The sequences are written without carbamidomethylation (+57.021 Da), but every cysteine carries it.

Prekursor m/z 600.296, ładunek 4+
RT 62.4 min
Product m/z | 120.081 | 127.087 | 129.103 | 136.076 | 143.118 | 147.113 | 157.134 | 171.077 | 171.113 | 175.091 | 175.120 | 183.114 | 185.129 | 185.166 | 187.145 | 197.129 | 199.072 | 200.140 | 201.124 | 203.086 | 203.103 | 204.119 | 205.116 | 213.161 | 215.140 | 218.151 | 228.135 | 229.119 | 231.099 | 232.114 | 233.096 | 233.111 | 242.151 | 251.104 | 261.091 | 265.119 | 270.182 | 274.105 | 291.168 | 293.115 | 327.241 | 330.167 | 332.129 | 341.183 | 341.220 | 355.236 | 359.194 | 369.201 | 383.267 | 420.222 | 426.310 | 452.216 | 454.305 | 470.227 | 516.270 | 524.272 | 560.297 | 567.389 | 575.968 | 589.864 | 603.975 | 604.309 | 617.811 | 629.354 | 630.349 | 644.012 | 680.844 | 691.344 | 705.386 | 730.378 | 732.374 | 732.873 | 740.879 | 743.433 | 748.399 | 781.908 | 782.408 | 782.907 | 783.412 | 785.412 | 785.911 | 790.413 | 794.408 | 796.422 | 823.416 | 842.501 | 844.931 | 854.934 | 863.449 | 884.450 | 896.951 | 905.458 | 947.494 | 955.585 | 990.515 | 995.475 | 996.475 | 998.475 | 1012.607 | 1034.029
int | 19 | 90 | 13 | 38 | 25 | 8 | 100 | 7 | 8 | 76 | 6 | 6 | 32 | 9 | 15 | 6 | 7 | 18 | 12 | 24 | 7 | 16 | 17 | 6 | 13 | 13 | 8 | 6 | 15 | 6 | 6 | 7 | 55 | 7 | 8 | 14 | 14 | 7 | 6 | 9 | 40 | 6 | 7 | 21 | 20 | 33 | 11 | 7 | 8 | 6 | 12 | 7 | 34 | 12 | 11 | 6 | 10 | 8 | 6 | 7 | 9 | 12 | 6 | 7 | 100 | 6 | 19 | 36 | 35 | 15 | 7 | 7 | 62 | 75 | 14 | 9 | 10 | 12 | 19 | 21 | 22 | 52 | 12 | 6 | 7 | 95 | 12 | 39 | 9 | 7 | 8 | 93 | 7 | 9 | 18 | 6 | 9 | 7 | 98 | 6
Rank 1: AMESGITEVVFDRNGYLFHGR
Assignment confidence: 99%
Mods: none
Elemental formula: C106H160N30O32S
Theoretical neutral mass: 2397.1536 Da
Matched intensity: 30%
Measured neutral mass: 2397.155 Da
Residues whose order the peaks leave open: A1-M2, G5-I6, R13-Y16, H19-G20
Labelled peaks:
175.120 → y1+
369.201 → y3+
516.270 → y4+
629.354 → y5+
560.297 → y9++
617.811 → y10++
691.344 → y11++
740.879 → y12++
790.413 → y13++
854.934 → y14++
905.458 → y15++
603.975 → y15+++
990.515 → y17++
1034.029 → y18++
203.086 → b2+
332.129 → b3+
781.908 → y13-NH3++
896.951 → y15-NH3++
175.091 → a2+
274.105 → ESG internal
330.167 → TEV internal
359.194 → SGIT internal
120.081 → immonium F
136.076 → immonium Y
604.309 → y15+++ isotope
782.408 → y13-NH3++ isotope
782.907 → y13-NH3++ 2nd isotope
783.412 → y13-NH3++ 3rd isotope
Further peaks fit a co-eluting peptide: AIGLVIPELSGK (2+), giving y1+ 147.113, b2+ 185.129, b3+ 242.151, y3+ 291.168, b4+ 355.236, b5+ 454.305, b6+ 567.389, y6+ 630.349, y7+ 743.433, y8+ 842.501, y9+ 955.585, y10+ 1012.607

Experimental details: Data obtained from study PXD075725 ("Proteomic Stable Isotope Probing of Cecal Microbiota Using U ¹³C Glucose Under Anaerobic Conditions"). Sample conditions: organism: mouse cecal microbiota; treatment: 100% U-13C glucose labelling; medium: deoxygenated M9 medium with 0.3 g/L sodium thioglycolate; setting: anaerobic incubation. The sample was digested using trypsin. Instrument used: Orbitrap Fusion Lumos. Fragmentation used: HCD.